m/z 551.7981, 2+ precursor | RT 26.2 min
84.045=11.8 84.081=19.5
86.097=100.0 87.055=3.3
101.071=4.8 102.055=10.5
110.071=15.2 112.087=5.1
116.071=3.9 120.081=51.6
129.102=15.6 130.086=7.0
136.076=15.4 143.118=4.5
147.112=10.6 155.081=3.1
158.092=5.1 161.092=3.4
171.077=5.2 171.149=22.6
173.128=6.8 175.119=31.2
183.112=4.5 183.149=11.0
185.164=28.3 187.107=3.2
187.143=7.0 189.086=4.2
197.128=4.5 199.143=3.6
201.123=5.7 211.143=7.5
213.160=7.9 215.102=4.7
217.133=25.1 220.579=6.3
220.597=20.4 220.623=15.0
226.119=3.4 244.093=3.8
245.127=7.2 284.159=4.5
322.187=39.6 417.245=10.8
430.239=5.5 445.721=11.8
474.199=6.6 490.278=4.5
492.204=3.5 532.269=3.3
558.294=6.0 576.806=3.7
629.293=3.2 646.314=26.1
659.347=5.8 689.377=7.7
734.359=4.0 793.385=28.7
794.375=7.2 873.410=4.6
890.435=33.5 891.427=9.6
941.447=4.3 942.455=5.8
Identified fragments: 175.119 -> y1 +R; 417.245 -> y3 +IE; 532.269 -> y4 +D; 646.314 -> y5 +N; 793.385 -> y6 +F; 890.435 -> y7 +P; 445.721 -> y7 2+; 213.160 -> b2 +IV; 158.092 -> y1-NH3; 629.293 -> y5-NH3; 873.410 -> y7-NH3; 185.164 -> a2; 197.128 -> internal VP; 217.133 -> internal PF-CO; 245.127 -> internal PF; 474.199 -> internal PFND; 84.045 -> imm. E-H2O; 86.097 -> imm. L/I; 87.055 -> imm. N; 102.055 -> imm. E; 112.087 -> imm. R-NH3; 120.081 -> imm. F
Interpretation: IVPFNDIER (confidence 99%)
PTMs: none
Elemental formula: C50H79N13O15
Calculated monoisotopic mass: 1101.5819 Da
Matched intensity: 55%
Backbone bonds with an ion: 6 of 8
Protein: Ubiquitin-like protein, putative (PF3D7_0922100, Q8I2T2)
Position in protein: 731-739
Taxon: Plasmodium falciparum
Neutral mass: 1101.582 Da

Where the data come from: Species: Plasmodium falciparum 3D7. Conditions of this sample: material: asexual blood-stage parasites (saponin-isolated); genotype: PfCullin-2-cDDHA knock-in (HA-tagged); treatment: bait PfCullin-2-HA; extract: anti-HA immunoprecipitate. The peptides come from proteins digested with trypsin. These are HCD spectra acquired on Q Exactive HF.